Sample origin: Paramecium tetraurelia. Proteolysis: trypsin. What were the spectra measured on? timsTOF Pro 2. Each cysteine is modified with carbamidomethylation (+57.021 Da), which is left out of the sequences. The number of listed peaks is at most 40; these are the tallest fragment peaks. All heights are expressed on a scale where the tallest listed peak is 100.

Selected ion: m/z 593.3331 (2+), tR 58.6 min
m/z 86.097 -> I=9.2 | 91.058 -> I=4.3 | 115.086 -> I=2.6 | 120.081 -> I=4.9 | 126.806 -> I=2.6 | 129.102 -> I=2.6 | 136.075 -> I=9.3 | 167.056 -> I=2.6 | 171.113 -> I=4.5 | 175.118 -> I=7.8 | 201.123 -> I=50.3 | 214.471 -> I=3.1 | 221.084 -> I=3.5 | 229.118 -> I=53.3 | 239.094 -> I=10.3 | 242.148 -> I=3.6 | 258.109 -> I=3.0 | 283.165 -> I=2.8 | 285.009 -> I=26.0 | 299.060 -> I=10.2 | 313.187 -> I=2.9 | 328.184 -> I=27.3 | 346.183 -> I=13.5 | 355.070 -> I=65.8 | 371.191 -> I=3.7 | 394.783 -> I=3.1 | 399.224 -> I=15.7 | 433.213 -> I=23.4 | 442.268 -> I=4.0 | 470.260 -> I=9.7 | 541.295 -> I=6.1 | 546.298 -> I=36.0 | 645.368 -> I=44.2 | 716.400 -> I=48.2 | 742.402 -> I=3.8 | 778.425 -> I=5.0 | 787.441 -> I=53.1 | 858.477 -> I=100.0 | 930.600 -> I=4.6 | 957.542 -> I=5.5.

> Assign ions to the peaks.
ion	m/z
Imm-L/I	86.097
int(VA)	171.113
y1	175.118
a2	201.123
b2	229.118
int(VAA)	242.148
int(VAAA)	313.187
b3	328.184
y3	346.183
b4	399.224
y4	433.213
a5	442.268
b5	470.260
b6	541.295
y5	546.298
y6	645.368
y7	716.400
y8	787.441
y9	858.477
y10	957.542

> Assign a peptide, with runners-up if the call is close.
DLVAAAVLSGNR [0.99]

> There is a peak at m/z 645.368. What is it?
m/z 645.368 is due to y6, that is, the last 6 residues (VLSGNR), charge 1+.

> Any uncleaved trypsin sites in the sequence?
Count: 0.

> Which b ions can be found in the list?
b2, b3, b4, b5 and b6.